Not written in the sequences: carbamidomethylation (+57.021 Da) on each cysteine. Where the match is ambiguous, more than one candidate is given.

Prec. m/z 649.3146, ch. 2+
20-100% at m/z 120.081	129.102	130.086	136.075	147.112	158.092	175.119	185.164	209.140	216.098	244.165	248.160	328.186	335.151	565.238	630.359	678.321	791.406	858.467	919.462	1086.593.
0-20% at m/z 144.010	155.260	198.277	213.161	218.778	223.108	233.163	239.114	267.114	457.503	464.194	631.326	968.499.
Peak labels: {"y1 +R": 175.119, "y2 +C": 335.151, "y3 +E": 464.194, "y4 +T": 565.238, "y5 +I": 678.321, "y6 +L": 791.406, "y7 +Q": 919.462, "y1-NH3": 158.092, "a2": 223.108, "internal SQ": 216.098, "imm Y": 136.075}
Shortlist:
1) YSQQLITECR 0.99
Molecular formula: C54H88N16O19S
Precursor error: +1.1 ppm
Bond coverage: 7 of 9
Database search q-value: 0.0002

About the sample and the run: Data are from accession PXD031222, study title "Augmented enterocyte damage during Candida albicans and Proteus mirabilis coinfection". The study covers Candida albicans and Proteus mirabilis HI4320. The sample: strain: HI4320; medium: KBM cell culture medium; treatment: none (unconditioned medium); time: 5 h. The enzyme used for digestion was trypsin. The measurements were made on Q Exactive HF.